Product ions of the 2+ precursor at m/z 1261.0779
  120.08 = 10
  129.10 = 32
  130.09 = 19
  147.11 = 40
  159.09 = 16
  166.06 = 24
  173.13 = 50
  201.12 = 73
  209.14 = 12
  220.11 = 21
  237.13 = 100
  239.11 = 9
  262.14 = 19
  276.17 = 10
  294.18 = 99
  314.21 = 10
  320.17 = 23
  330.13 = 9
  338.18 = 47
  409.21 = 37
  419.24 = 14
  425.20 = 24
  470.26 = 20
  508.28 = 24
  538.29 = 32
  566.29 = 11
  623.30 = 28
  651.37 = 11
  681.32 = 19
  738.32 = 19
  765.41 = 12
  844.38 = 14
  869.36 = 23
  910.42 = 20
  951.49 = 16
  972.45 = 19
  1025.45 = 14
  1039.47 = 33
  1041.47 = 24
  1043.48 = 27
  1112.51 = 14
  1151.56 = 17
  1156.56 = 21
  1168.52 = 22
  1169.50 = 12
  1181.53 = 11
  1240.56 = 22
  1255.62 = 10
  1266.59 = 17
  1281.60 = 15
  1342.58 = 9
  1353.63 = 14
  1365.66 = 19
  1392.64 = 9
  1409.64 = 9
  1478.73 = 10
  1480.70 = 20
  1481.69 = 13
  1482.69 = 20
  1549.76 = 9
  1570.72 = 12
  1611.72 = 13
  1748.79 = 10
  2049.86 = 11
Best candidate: TVLSAN[+0.9840]ADHMAQIEGLMDDVDFK
Probability: 0.90
Mods: deamidation on N6; Molecular formula: C107H169N27O39S2; Monoisotopic mass: 2520.1512 Da; Intensity explained: 54%; Bond coverage: 17 of 22
Assignments: 147.11 is y1, 294.18 is y2, 409.21 is y3, 508.28 is y4, 623.30 is y5, 738.32 is y6, 869.36 is y7, 1039.47 is y9, 1168.52 is y10, 1281.60 is y11, 1409.64 is y12, 1480.70 is y13, 1611.72 is y14, 1748.79 is y15, 2049.86 is y18, 1025.45 is y18++, 201.12 is b2, 314.21 is b3, 910.42 is b9, 1041.47 is b10, 1112.51 is b11, 1240.56 is b12, 1353.63 is b13, 1482.69 is b14, 129.10 is y1-H2O, 130.09 is y1-NH3, 276.17 is y2-H2O, 1392.64 is y12-NH3, 173.13 is a2, 330.13 is int DDV, 120.08 is Imm-F

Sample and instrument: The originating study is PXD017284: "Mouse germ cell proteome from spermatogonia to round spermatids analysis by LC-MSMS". The sample was obtained from Mus musculus. Protein cleavage by trypsin. The instrument was Q Exactive HF, and the fragmentation method was HCD.